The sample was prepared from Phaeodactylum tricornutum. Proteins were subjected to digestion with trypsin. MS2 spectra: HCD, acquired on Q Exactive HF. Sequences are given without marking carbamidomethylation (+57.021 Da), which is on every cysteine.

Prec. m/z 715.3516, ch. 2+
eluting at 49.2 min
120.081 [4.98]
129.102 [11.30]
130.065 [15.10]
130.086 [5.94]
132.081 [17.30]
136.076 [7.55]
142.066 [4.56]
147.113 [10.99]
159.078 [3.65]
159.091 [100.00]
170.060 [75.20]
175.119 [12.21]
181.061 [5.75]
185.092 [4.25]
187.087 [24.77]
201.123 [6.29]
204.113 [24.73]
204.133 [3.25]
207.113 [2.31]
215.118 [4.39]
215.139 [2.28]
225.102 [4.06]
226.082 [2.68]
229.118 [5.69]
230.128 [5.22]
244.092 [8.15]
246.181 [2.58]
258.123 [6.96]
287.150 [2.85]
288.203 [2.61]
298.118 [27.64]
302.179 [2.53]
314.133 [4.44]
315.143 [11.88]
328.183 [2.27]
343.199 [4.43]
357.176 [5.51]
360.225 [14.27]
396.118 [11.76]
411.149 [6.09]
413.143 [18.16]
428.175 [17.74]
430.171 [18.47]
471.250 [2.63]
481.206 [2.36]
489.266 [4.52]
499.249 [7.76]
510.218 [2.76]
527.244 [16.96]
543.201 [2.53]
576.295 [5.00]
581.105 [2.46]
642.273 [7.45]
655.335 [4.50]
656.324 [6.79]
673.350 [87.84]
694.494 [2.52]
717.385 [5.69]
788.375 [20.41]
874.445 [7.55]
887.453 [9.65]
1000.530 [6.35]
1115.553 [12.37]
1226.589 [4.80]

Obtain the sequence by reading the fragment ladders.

The precursor appears at m/z 715.3516 with charge 2+; its neutral mass is 1428.689 Da.

y-ion ladder, read starting at the C-terminus, from H2O plus a proton (19.018):
y1 147.113: +128.095 = K
y2 246.181: +99.068 = V
y3 360.225: +114.044 = N
y4 489.266: +129.041 = E
y5 576.295: +87.029 = S
y6 673.350: +97.055 = P
y7 788.375: +115.025 = D
y8 887.453: +99.078 = V
y9 1000.530: +113.077 = L/I
y10 1115.553: +115.023 = D
MH+ minus the last y ion: 314.14 = a gap consistent with Q + W

Stepping through the b ions from the N-terminus, beginning from a proton (1.007):
b2 315.143: +314.136 = a gap consistent with Q + W
b3 430.171: +115.028 = D

These singly charged ions give only part of the sequence: <314.136>DLVDPSENVK. L = Leu or Ile.

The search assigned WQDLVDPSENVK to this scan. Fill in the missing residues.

314.136 = WQ (calculated 314.138)
Whole peptide: calculated 1428.689 Da, measured 1428.689.

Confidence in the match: 99%
Interpreted peaks: 129.10 y1-H2O, 130.09 y1-NH3, 147.11 y1, 159.09 immonium W, 185.09 internal PS, 201.12 internal DL-CO, 229.12 internal DL, 244.09 internal QD, 246.18 y2, 287.15 a2, 298.12 b2-NH3, 314.13 internal PSE, 315.14 b2, 343.20 y3-NH3, 357.18 internal QDL, 360.23 y3, 413.14 b3-NH3, 428.18 internal PSEN, 430.17 b3, 471.25 y4-H2O, 489.27 y4, 527.24 internal PSENV, 576.30 y5, 655.34 y6-H2O, 656.32 y6-NH3, 673.35 y6, 788.38 y7, 887.45 y8, 1000.53 y9, 1115.55 y10, 1226.59 y11-NH3